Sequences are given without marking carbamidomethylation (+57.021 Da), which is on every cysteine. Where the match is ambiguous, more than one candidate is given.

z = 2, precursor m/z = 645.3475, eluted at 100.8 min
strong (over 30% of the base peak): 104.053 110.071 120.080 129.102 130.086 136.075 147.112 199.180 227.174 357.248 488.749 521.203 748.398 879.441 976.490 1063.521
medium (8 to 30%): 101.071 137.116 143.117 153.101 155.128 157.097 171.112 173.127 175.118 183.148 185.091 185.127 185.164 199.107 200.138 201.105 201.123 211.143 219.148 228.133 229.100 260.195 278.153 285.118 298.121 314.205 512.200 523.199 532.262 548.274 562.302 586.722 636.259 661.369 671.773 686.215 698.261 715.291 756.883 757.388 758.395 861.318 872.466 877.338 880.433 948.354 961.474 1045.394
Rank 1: LLSPMSVNAVMK (prob. 99%)
Mods: none; Molecular formula: C56H100N14O16S2; Calculated monoisotopic mass: 1288.6883 Da; Cleavages seen: 8 of 11; Protein: T-complex protein 1 subunit delta (CCT4, P50991); Protein's organism: Homo sapiens; Measured neutral mass: 1288.680 Da; Stretches of unproven order: N8-V10
Identified fragments: 199.180 [a2], 748.398 [y7], 147.112 [y1], 227.174 [b2], 488.749 [y9++], 976.490 [y9], 1063.521 [y10], 130.086 [y1-NH3], 104.053 [immonium M], 879.441 [y8], 129.102 [y1-H2O], 185.091 [internal-SP], 157.097 [internal-SP-CO], 201.105 [internal-PM-CO], 314.205 [b3], 562.302 [y5], 661.369 [y6], 532.262 [y10++], 278.153 [y2], 201.123 [internal-LS], 171.112 [internal-AV], 173.127 [internal-LS-CO], 229.100 [internal-PM], 143.117 [internal-AV-CO]

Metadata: The sample analysed here came from Homo sapiens. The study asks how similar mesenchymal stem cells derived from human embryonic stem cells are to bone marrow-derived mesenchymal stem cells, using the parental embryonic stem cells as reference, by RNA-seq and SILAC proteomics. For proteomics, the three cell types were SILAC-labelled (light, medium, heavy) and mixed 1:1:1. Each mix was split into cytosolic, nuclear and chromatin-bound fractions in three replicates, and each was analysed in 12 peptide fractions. Conditions of this sample: material: cultured cells; method: SILAC triplex (light, medium, heavy), Q Exactive HCD DDA; mixed cell types: embryonic stem cells, embryonic stem cell-derived MSC, bone marrow-derived MSC; extract: chromatin-bound protein fraction; fraction: 12. The fragmentation method was HCD.